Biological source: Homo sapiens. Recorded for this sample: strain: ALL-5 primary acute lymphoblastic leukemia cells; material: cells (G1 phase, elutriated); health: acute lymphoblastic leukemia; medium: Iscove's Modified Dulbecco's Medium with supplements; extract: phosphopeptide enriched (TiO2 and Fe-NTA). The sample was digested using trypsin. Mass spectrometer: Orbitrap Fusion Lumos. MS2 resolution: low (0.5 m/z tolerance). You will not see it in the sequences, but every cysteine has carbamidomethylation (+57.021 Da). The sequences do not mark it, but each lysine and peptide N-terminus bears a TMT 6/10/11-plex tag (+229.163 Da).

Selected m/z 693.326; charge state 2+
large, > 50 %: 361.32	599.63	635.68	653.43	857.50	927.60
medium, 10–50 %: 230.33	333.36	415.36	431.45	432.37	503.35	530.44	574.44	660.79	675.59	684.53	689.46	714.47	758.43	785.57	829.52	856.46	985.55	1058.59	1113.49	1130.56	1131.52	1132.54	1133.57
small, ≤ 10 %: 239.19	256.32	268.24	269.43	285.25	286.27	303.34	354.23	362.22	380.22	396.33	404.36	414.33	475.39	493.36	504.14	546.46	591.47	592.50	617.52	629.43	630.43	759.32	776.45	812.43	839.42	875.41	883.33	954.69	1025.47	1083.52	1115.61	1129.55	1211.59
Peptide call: MAAADS[Phospho]VQQR - high
Molecular formula: C50[13C]4H94N16[15N]O21PS | Calculated monoisotopic mass: 1384.6373 Da | Intensity explained: 57% | Backbone bonds with an ion: 9 of 9 | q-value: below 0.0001 | Taxon: Homo sapiens | Order not fixed by the main ion series: none
Peak annotations: 285.25 = y2-H2O | 286.27 = y2-NH3 | 303.34 = y2 | 333.36 = a1 | 361.32 = b1 | 362.22 = b1 13C | 404.36 = a2 | 415.36 = b2-NH3 | 431.45 = y3 | 432.37 = b2 | 475.39 = a3 | 503.35 = b3 | 530.44 = y4 | 546.46 = a4 | 574.44 = b4 | 684.53 = precursor-H2O++ | 689.46 = b5 | 714.47 = y6-H3PO4 | 758.43 = b6-H3PO4 | 759.32 = b6-H3PO4 13C | 785.57 = y7-H3PO4 | 812.43 = y6 | 839.42 = b6-NH3 | 856.46 = b6 | 857.50 = b7-H3PO4 | 883.33 = y7 | 927.60 = y9-H3PO4 | 985.55 = b8-H3PO4 | 1025.47 = y9 | 1083.52 = b8 | 1211.59 = b9